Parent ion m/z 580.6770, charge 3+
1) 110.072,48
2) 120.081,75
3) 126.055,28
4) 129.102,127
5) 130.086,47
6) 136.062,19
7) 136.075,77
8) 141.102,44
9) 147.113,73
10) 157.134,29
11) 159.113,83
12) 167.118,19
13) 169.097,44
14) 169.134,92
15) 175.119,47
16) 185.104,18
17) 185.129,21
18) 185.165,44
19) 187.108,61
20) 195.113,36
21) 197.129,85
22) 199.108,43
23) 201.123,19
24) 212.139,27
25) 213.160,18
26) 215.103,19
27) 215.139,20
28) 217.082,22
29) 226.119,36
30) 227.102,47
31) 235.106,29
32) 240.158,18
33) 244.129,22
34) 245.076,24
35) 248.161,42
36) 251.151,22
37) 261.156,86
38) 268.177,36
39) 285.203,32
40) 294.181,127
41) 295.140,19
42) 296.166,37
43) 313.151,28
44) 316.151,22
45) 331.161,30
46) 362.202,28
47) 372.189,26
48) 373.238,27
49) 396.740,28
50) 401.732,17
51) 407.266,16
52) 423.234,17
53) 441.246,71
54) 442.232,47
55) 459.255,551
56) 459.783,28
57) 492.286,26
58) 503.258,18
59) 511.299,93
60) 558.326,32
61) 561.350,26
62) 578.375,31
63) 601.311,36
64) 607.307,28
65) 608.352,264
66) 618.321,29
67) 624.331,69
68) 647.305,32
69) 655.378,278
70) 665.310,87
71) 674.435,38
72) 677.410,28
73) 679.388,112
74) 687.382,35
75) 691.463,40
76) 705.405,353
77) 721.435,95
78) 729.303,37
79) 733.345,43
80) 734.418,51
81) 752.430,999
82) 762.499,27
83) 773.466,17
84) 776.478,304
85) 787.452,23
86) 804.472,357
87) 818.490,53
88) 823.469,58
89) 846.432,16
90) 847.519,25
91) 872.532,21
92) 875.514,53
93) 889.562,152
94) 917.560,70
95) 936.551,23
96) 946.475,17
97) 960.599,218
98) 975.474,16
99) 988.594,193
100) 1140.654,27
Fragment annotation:
129.10: y1-H2O
130.09: y1-NH3
141.10: int. AP-CO
147.11: y1
157.13: int. LA-CO
167.12: int. PP-CO
169.10: int. AP
169.13: int. PV-CO
185.13: int. LA
185.17: int. VL-CO
195.11: int. PP
197.13: int. PV
199.11: int. PT
213.16: int. VL
227.10: int. PE
244.13: y2-NH3
261.16: y2
268.18: b2-NH3
285.20: b2
294.18: int. PPV
295.14: int. PTN-H2O
296.17: b5-NH3^2+
313.15: int. PTN
362.20: y3
407.27: int. PPVL
441.25: y4-H2O
442.23: y4-NH3
459.26: y4
511.30: b4
558.33: y5
608.35: b5
655.38: y6
677.41: a6
705.41: b6
734.42: y7-H2O
752.43: y7
776.48: a7
787.45: b7-NH3
804.47: b7
823.47: y8
889.56: a8
917.56: b8
936.55: y9
960.60: a9
988.59: b9
Sequence: KRPEPPVLAPPVPTNK - 99%
Calculated mass: 1739.0094 Da
Matched intensity: 73%
Cleavages seen: 13 of 15
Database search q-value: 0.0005
Organism: Spodoptera frugiperda
Observed mass: 1739.009 Da
Residues the ladder does not order: K1-R2, P3-E4

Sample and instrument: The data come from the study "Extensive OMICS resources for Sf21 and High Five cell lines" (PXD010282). Species in the dataset: Spodoptera frugiperda and Trichoplusia ni. The sample: strain: Sf21; material: cells; extract: tryptic peptides, high pH reversed-phase prefractionated; method: MaxQuant Andromeda peak list, HCD FTMS. Proteins were subjected to digestion with trypsin. Processing: isotope clusters collapsed and converted to charge 1; other peaks left as measured.